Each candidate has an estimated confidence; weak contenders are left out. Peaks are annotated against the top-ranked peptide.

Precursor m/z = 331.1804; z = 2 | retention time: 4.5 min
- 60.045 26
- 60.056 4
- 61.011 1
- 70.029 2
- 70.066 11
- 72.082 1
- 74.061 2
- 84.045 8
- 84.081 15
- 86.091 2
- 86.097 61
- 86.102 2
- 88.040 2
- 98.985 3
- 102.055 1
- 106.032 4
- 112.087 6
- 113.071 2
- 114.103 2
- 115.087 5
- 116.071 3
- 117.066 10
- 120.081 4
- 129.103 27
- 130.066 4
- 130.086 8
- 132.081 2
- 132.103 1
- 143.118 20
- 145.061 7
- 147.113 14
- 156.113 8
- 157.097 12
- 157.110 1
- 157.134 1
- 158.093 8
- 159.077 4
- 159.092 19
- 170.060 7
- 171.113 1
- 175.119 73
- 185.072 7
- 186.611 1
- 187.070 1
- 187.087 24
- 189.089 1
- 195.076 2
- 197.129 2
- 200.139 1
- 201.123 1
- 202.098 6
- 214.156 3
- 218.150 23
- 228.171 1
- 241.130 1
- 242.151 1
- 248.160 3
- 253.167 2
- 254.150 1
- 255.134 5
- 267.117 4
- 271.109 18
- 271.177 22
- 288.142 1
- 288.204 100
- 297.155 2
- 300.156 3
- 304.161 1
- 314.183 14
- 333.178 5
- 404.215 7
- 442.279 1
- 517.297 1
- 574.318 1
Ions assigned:
- y1+ +K, 147.113
- y2+ +A, 218.150
- y3+ +D, 333.178
- y4+ +A, 404.215
- y5+ +L, 517.297
- y6+ +G, 574.318
- b2+ +SG, 145.061
- y1-H2O+, 129.103
- y1-NH3+, 130.086
- y2-H2O+, 200.139
- y2-NH3+, 201.123
- a1+, 60.045
- a2+, 117.066
- internal-GLA, 242.151
- internal-LAD, 300.156
- imm. K-NH3, 84.081
- imm. L/I, 86.097
- imm. D, 88.040
Sequences that fit:
#1 SGLADAK, probability 0.99
Modified residues: none
Calculated mass: 660.3443 Da
Precursor error: +3.0 ppm
Backbone bonds with an ion: 6 of 6
Observed mass: 660.346 Da
Order taken from the database: none

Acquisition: Organism of origin: Arabidopsis thaliana. Heat-stable protein fraction (95 °C, 10 min); filter-aided urea digestion with trypsin/Lys-C; C18 desalting; nanoLC on a PepMap C18 25 cm column with a 120 min gradient; Q Exactive HF, data-dependent top-10 positive-mode acquisition. The sample: strain: Col-0; genotype: wild type; extract: heat-stable protein fraction. Peptides were generated by digestion with trypsin. Mass spectrometer: Q Exactive HF. Fragmentation method: HCD.